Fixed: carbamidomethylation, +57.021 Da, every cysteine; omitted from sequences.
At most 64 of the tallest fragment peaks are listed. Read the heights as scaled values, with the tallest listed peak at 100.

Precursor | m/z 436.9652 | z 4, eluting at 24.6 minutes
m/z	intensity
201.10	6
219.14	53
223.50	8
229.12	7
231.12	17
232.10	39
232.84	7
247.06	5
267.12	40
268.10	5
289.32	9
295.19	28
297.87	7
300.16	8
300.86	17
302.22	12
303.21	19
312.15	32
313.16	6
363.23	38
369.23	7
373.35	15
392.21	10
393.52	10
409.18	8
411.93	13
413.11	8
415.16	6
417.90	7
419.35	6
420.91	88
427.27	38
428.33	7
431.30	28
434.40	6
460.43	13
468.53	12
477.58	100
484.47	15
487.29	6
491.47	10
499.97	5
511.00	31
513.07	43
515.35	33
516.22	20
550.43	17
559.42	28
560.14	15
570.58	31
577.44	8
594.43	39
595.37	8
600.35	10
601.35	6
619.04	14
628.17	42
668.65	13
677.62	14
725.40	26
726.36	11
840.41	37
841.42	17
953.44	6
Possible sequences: {"YMPVDDALDMYKKR": 0.99}
Elemental formula: C77H121N19O23S2 | Precursor error: -0.4 ppm | Explained intensity: 54% | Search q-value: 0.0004 | Protein match: Uncharacterized protein (C18B2.3, Q18074) | Organism: Caenorhabditis elegans
Assigned peaks:
a2 267.12
b2 295.19
y4 2+ 297.87
y2 303.21
y5 2+ 363.23
b3 392.21
y6 2+ 420.91
y3 431.30
y7 2+ 477.58
y12 3+ 484.47
b9 2+ 511.00
y8 2+ 513.07
y9 2+ 570.58
y4 594.43
y4 13C 595.37
y10 2+ 628.17
y11 2+ 677.62
y5 725.40
y5 13C 726.36
y6 840.41
y6 13C 841.42
y7 953.44

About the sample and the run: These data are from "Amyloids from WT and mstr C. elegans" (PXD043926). This one is from Caenorhabditis elegans. Experimental condition: strain: N2; genotype: wild type; material: whole worms; time: young adult; extract: amyloid enrichment (water-recovered, NaCl-precipitated insoluble fraction). Enzymatic digestion was performed using trypsin. Setup: Orbitrap Fusion Lumos, HCD. Expect fragment mass errors of up to 0.5 m/z.